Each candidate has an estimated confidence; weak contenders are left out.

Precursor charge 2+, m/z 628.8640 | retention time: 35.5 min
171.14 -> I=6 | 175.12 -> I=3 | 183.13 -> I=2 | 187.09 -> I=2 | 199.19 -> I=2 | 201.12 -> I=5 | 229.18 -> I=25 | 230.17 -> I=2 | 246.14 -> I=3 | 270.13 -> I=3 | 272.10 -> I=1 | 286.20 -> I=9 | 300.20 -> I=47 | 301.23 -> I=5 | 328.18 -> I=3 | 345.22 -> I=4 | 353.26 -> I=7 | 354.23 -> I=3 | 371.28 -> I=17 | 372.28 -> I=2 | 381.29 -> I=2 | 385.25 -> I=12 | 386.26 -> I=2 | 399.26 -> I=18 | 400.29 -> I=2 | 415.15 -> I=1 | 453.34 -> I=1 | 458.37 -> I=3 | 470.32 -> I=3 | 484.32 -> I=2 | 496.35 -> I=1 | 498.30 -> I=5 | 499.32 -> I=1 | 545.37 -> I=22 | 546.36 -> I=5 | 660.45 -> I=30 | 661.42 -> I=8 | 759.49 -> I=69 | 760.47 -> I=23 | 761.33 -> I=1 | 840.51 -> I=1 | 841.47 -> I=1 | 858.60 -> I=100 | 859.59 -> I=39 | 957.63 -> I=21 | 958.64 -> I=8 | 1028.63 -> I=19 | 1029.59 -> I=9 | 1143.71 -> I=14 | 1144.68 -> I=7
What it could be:
* IDAVVVDSIVAR (prob. 99%)
Mods: none
Formula: C55H97N15O18
Error: -0.1 ppm
Share of listed intensity explained: 89%
Bond coverage: 11 of 11
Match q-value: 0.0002
Observed mass: 1255.713 Da
Peak annotations:
  175.12 y1+
  246.14 y2+
  345.22 y3+
  458.37 y4+
  545.37 y5+
  660.45 y6+
  759.49 y7+
  858.60 y8+
  957.63 y9+
  1028.63 y10+
  1143.71 y11+
  229.18 b2+
  300.20 b3+
  399.26 b4+
  498.30 b5+
  328.18 y3-NH3+
  840.51 y8-H2O+
  381.29 b4-H2O+
  201.12 a2+
  371.28 a4+
  470.32 a5+
  400.29 b4+ M+1
  499.32 b5+ M+1
  546.36 y5+ M+1
  661.42 y6+ M+1
  760.47 y7+ M+1
  859.59 y8+ M+1
  958.64 y9+ M+1
  1029.59 y10+ M+1
  1144.68 y11+ M+1

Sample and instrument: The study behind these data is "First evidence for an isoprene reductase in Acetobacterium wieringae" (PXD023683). Recorded for this sample: organism: enrichment culture (Acetobacterium wieringae and Comamonas sp.); material: cells; medium: H2/bicarbonate minimal medium; treatment: no isoprene; time: 10 days. The enzyme used for digestion was trypsin. Precursors were fragmented using HCD; instrument: Orbitrap Fusion Lumos. Fragment tolerance: 0.5 m/z.